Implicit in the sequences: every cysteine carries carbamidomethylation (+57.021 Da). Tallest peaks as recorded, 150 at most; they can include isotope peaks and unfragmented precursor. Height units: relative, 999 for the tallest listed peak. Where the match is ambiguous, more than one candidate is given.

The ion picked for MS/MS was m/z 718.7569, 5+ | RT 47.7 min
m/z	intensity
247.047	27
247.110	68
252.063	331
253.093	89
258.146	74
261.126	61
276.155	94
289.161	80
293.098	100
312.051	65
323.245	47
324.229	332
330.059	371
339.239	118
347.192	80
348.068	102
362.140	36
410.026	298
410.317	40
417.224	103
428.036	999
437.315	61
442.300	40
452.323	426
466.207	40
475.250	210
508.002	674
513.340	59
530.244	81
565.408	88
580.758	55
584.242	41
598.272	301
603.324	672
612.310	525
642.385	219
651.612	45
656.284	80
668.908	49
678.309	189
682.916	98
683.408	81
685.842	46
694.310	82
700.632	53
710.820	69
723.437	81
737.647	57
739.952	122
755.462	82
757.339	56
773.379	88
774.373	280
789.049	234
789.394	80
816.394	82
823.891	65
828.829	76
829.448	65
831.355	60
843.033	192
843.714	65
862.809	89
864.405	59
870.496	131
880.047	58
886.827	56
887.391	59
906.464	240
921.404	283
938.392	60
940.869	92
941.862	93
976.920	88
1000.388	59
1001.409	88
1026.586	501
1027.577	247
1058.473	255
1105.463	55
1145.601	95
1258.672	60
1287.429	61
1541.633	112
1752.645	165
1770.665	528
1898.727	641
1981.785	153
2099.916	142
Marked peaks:
y2-H2O	258.146
y2	276.155
int(PLL)	324.229
int(KPL)	339.239
y3	347.192
int(PLLI)	437.315
b4	442.300
int(KPLL)	452.323
y5	475.250
b5	513.340
y11(2+)	598.272
y6	612.310
b6	642.385
b13(2+)	682.916
b7	755.462
y8	864.405
b8	870.496
y9	921.404
y18-H2O(2+)	940.869
y19(2+)	1000.388
b10	1026.586
y10	1058.473
y16-H2O	1752.645
y16	1770.665
y18	1898.727
y19-H2O	1981.785
Top candidate: KVTIAELDGVKPLLITGADDDDDHHGHDHGAAEK
Assignment confidence: firm
PTMs: none
Calculated mass: 3588.7445 Da
Share of listed intensity explained: 40%

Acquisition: Proteolysis was carried out with trypsin.